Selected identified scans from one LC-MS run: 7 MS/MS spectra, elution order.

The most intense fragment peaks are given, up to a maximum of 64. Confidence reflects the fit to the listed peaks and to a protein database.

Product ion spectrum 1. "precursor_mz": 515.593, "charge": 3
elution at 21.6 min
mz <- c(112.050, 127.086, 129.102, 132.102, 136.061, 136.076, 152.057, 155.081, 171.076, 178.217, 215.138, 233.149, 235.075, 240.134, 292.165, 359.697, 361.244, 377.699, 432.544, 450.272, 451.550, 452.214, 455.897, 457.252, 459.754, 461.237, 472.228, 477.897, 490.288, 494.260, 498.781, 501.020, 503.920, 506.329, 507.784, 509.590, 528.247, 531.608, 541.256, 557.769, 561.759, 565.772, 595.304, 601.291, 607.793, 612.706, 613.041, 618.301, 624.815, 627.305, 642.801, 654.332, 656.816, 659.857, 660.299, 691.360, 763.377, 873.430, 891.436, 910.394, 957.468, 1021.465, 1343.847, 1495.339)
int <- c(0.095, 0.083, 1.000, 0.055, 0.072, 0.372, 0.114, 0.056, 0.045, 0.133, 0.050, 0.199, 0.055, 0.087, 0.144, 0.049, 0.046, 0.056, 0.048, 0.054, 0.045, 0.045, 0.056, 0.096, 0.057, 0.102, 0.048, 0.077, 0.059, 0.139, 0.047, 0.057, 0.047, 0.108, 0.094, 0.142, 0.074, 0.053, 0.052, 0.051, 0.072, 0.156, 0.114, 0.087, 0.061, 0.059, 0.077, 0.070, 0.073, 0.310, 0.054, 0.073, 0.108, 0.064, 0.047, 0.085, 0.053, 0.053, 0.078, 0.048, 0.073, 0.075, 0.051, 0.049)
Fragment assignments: {"132.10": "y1", "136.08": "Y immonium", "215.14": "y2-H2O", "233.15": "y2", "292.17": "b2", "361.24": "y3", "461.24": "y13 3+", "490.29": "y4", "494.26": "precursor-CH4SO 3+", "509.59": "precursor-H2O 3+", "528.25": "b10 2+", "595.30": "y12-CH4SO 2+", "618.30": "y12-H2O 2+", "627.31": "y12 2+", "654.33": "b5", "656.82": "b12 2+", "691.36": "y13 2+", "763.38": "y7", "873.43": "y9-H2O", "891.44": "y9"}
Putative IDs: {"YKSM(ox)KGAGTDEKTL": "99%"}

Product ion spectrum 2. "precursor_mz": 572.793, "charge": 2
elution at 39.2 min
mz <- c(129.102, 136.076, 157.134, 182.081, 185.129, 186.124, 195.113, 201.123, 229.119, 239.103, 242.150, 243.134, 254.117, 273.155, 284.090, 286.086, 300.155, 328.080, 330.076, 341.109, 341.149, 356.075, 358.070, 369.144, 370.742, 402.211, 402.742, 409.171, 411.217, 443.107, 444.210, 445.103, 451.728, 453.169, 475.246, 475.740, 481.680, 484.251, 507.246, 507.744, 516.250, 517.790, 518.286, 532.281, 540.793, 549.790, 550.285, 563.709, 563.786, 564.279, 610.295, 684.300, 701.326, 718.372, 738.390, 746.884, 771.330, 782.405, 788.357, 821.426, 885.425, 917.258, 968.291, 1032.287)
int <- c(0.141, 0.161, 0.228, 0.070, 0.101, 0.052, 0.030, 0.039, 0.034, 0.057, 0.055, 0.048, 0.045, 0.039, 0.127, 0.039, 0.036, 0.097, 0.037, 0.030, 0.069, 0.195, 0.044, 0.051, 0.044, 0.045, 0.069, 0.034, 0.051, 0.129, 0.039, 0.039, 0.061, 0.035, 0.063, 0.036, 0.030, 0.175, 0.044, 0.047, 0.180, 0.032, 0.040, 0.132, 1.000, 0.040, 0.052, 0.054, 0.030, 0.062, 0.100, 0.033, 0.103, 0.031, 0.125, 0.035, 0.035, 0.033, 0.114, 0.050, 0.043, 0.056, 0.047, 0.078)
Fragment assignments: {"242.15": "y2-H2O", "243.13": "y2-NH3", "341.11": "b3", "370.74": "y6-CH4SO 2+", "402.74": "y6 2+", "507.25": "b8 2+", "507.74": "b8 2+ isotope", "540.79": "precursor-CH4SO 2+", "563.79": "precursor-H2O 2+", "564.28": "precursor-NH3 2+", "610.30": "b5", "738.39": "b6", "821.43": "b7-CH4SO", "885.43": "b7"}
Putative IDs: {"(pyro)-QNDLRKM(ox)QL": "90%"}

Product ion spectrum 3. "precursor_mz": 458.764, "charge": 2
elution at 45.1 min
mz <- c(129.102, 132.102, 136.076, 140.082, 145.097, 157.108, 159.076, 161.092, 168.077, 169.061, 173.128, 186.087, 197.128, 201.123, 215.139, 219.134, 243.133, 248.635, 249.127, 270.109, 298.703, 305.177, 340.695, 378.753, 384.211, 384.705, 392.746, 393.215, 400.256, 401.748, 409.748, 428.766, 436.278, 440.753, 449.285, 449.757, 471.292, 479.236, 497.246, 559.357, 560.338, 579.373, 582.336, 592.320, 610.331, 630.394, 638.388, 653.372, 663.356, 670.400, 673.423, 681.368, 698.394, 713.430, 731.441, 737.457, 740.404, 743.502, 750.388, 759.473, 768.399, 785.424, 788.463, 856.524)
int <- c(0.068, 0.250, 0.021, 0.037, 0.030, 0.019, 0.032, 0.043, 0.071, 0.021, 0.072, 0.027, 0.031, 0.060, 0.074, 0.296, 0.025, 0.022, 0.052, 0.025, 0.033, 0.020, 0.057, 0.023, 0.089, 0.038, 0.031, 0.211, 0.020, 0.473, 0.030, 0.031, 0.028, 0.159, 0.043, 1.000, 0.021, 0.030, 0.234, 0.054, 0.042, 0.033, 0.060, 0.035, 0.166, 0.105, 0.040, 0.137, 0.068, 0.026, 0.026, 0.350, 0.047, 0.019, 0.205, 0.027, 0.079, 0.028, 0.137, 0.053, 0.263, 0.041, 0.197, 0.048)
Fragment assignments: {"132.10": "y1", "159.08": "int(GT)", "168.08": "b2-H2O", "169.06": "b2-NH3", "186.09": "b2", "201.12": "y2-H2O", "219.13": "y2", "248.64": "b5-H2O 2+", "249.13": "b5-NH3 2+", "270.11": "b3-NH3", "305.18": "b6-H2O 2+", "340.70": "b7-H2O 2+", "384.21": "b8-H2O 2+", "384.71": "b8-NH3 2+", "393.22": "b8 2+", "449.76": "precursor-H2O 2+", "497.25": "b5-NH3", "559.36": "y5", "610.33": "b6-NH3", "630.39": "y6", "670.40": "a7", "681.37": "b7-NH3", "698.39": "b7", "713.43": "y7-H2O", "731.44": "y7", "768.40": "b8-NH3", "785.42": "b8", "788.46": "y8"}
Putative IDs: {"QGTARLASL": "99%"}

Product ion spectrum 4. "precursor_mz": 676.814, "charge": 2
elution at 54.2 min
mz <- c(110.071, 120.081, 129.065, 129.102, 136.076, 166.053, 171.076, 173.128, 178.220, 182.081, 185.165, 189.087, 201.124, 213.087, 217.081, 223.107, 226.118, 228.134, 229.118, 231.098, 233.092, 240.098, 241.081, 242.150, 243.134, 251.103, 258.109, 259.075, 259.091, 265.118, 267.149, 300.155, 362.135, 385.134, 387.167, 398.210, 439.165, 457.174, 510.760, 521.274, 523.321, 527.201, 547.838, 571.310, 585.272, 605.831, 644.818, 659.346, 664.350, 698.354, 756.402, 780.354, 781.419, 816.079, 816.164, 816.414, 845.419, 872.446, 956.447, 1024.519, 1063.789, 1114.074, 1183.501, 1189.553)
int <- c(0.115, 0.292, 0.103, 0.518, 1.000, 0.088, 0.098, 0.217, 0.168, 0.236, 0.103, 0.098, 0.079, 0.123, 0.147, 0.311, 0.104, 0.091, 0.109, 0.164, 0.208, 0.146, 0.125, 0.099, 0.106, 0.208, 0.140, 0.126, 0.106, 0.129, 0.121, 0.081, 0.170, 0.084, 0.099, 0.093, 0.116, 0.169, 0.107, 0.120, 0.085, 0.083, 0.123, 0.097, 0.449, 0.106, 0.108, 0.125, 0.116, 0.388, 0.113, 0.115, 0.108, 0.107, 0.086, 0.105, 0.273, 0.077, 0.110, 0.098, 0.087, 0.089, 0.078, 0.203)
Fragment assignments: {"120.08": "F immonium", "136.08": "Y immonium", "182.08": "y1", "189.09": "int(SE-CO)", "217.08": "int(SE)", "223.11": "a2", "233.09": "b2-H2O", "240.10": "int(EQ-H2O)", "251.10": "b2", "258.11": "int(EQ)", "265.12": "y2-CH4SO", "362.14": "b3-H2O", "439.17": "y3-H2O", "457.17": "y3", "521.27": "y4-CH4SO", "585.27": "y4", "644.82": "precursor-CH4SO 2+", "698.35": "y5", "781.42": "y6-CH4SO", "845.42": "y6", "956.45": "y7-NH3", "1024.52": "b8", "1189.55": "y9"}
Putative IDs: {"YSEQFLKQM(ox)Y": "99%"}

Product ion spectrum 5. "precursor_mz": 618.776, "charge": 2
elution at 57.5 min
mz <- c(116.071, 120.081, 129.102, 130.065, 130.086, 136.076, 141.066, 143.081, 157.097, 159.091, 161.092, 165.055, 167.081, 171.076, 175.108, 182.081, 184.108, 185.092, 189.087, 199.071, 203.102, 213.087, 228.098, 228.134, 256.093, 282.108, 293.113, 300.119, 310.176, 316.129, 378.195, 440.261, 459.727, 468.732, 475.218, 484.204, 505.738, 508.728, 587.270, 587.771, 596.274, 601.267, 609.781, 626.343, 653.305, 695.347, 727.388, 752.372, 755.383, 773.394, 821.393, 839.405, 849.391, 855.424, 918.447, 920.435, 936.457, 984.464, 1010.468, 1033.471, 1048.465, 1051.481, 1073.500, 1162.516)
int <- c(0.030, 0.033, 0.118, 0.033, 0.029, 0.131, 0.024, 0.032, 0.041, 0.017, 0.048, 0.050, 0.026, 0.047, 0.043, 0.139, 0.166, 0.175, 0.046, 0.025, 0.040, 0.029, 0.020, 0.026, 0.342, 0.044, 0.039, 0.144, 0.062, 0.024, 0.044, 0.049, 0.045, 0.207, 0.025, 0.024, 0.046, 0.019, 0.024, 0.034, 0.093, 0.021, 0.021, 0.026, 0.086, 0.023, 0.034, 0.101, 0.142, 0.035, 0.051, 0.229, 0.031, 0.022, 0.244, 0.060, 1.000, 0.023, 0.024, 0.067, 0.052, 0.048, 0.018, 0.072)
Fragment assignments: {"120.08": "F immonium", "136.08": "Y immonium", "161.09": "a2", "171.08": "b2-H2O", "182.08": "y1", "189.09": "b2", "300.12": "b3-H2O", "310.18": "y2", "609.78": "precursor-H2O 2+", "855.42": "y7-CH4SO", "984.46": "y8-CH4SO", "1048.47": "y8"}
Putative IDs: {"STESM(ox)DFLKY": "90%"}

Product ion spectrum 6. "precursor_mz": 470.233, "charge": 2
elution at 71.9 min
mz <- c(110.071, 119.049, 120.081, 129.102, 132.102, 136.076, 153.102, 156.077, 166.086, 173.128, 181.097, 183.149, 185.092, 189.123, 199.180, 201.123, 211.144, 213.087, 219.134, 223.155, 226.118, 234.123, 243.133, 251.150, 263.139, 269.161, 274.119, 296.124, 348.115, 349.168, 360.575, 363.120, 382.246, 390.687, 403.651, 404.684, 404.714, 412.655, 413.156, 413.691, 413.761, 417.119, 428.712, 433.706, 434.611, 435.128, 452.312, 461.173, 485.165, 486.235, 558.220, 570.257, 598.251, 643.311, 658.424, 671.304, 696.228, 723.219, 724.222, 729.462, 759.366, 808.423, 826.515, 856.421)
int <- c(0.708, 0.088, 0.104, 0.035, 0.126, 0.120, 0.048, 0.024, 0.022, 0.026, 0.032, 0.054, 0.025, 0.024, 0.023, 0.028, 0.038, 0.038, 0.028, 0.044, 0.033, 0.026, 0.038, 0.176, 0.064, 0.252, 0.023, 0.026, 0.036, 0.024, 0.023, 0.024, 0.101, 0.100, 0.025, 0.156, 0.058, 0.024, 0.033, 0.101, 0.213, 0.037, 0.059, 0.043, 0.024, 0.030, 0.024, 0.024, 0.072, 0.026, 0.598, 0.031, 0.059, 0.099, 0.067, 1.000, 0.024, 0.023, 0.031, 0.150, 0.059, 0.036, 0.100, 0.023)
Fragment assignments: {"110.07": "H immonium", "132.10": "y1", "185.09": "int(PD-CO)", "213.09": "int(PD)", "251.15": "y2-H2O", "269.16": "y2", "382.25": "y3", "404.68": "b7 2+", "404.71": "y7 2+", "558.22": "b5", "643.31": "a6", "671.30": "b6", "808.42": "y7"}
Putative IDs: {"MPDVDLHL": "90%"}

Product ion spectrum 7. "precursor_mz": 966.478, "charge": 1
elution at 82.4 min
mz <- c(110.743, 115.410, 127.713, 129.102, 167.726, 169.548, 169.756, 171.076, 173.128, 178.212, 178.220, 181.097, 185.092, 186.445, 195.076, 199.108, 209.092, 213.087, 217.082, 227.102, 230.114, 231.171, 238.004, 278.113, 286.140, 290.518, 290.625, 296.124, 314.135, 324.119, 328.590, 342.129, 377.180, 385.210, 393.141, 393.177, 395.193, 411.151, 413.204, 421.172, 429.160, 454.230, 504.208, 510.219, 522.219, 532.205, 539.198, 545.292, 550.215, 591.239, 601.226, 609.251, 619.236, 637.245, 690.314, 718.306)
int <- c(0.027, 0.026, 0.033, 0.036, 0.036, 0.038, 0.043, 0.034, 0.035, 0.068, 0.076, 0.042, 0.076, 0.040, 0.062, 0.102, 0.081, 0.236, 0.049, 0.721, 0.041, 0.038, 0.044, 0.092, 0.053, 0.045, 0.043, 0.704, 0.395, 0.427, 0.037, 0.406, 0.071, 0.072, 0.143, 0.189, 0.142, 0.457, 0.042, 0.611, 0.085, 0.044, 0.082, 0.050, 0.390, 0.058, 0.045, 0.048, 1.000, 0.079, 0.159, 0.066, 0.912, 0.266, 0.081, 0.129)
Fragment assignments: {"181.10": "a2", "185.09": "int(PD-CO)", "199.11": "int(PE-CO)", "209.09": "b2", "213.09": "int(PD)", "217.08": "int(ES)", "227.10": "int(PE)", "231.17": "y2", "296.12": "a3", "314.14": "int(PES)", "324.12": "b3", "342.13": "int(DPE)", "393.18": "a4", "413.20": "int(PESV)", "421.17": "b4", "429.16": "int(DPES)", "522.22": "a5", "532.21": "b5-H2O", "550.22": "b5", "609.25": "a6", "619.24": "b6-H2O", "637.25": "b6", "718.31": "b7-H2O"}
Putative IDs: {"(pyro)-QPDPESVVL": "99%"}

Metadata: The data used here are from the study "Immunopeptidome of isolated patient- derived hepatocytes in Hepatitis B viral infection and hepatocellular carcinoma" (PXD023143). Biological source: Homo sapiens. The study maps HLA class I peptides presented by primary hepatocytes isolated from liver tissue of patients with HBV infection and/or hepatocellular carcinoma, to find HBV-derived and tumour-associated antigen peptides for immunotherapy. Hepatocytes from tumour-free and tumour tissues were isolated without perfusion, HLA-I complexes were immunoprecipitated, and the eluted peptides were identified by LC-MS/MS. Recorded for this sample: extract: HLA-I bound peptides (immunoprecipitation). These are peptides measured without any protease digest. Data were collected with HCD fragmentation on Orbitrap Fusion Lumos.